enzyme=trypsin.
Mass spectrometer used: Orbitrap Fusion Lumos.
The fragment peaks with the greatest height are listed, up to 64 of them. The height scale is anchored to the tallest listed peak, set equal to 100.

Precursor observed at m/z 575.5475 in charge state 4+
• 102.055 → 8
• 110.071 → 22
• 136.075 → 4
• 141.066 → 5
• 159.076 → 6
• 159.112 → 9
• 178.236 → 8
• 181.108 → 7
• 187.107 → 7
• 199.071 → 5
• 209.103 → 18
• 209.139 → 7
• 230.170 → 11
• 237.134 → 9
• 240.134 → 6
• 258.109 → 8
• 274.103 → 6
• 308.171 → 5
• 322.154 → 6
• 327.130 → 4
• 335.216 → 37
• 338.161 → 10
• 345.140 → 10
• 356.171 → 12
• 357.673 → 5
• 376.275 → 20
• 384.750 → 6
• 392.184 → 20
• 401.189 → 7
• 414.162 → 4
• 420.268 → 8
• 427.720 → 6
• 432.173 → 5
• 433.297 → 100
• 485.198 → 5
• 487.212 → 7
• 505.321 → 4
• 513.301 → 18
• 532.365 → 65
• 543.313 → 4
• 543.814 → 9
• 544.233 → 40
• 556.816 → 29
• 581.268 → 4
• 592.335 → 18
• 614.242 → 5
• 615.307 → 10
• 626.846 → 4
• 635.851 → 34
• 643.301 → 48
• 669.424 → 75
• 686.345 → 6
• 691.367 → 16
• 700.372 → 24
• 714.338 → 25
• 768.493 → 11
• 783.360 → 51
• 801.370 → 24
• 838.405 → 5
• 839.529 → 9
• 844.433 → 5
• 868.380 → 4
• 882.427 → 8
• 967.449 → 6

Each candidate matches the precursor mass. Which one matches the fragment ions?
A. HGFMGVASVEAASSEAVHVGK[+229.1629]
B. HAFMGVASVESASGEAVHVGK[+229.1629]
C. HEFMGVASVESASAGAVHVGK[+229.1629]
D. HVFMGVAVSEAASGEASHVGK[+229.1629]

(B)

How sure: 99%
Fragment ions: y1 = 376.275 | y2 = 433.297 | y3 = 532.365 | y4 = 669.424 | y4++ = 335.216 | y5 = 768.493 | y5++ = 384.750 | y6 = 839.529 | y6++ = 420.268 | y8++ = 513.301 | y9++ = 556.816 | y10++ = 592.335 | y11++ = 635.851 | y12++ = 700.372 | b2 = 209.103 | b3 = 356.171 | b4 = 487.212 | b5 = 544.233 | b6 = 643.301 | b6++ = 322.154 | b7 = 714.338 | b7++ = 357.673 | b8 = 801.370 | b8++ = 401.189 | y11-H2O++ = 626.846 | y12-H2O++ = 691.367 | b3-H2O = 338.161 | b8-H2O = 783.360 | b8-H2O++ = 392.184 | b9-H2O = 882.427 | a2 = 181.108 | a6 = 615.307 | a7 = 686.345 | internal-AS-H2O = 141.066 | internal-AS = 159.076 | internal-SV-CO = 159.112 | internal-SV = 187.107 | internal-VH-CO = 209.139 | internal-VH = 237.134 | internal-GEA = 258.109 | internal-SGE = 274.103 | internal-AVH = 308.171 | internal-ASGE = 345.140 | immonium E = 102.055 | immonium H = 110.071 | tag ion = 230.170